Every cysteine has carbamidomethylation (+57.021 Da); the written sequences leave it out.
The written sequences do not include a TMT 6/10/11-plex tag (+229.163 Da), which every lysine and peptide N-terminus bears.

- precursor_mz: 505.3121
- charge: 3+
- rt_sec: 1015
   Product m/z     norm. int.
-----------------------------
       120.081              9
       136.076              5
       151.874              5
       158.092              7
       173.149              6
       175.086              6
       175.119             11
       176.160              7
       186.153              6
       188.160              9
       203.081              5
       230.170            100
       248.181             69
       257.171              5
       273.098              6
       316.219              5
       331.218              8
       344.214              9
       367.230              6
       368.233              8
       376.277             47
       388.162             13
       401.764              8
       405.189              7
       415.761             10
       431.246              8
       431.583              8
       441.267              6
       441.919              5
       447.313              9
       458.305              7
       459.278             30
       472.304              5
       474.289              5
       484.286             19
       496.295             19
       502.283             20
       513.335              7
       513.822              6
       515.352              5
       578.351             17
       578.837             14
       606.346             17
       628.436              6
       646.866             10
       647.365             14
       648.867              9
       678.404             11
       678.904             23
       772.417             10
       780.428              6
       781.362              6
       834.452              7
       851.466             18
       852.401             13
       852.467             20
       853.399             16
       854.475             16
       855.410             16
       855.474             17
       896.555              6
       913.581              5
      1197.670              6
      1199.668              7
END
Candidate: GGSAVGGGPLRK (0.99)
Formula: C60[13C]8H118N18[15N]2O18
Share of listed intensity explained: 29%
Taxon: Rattus norvegicus
Measured neutral mass: 1512.914 Da
Order not shown by the fragments: G1-G2, P9-R11
Peak labels: 230.170 (cleaved tag), 316.219 (a2), 344.214 (b2), 376.277 (y1), 431.246 (b3), 474.289 (a4), 502.283 (b4), 515.352 (y2-NH3), 628.436 (y3-NH3), 772.417 (b8), 851.466 (b9-H2O), 896.555 (y7-NH3), 913.581 (y7)

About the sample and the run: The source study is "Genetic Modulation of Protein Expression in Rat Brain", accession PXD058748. Material from Rattus norvegicus was analysed. Conditions of this sample: material: whole brain. The proteins were cleaved with trypsin. Acquired on Orbitrap Fusion with HCD.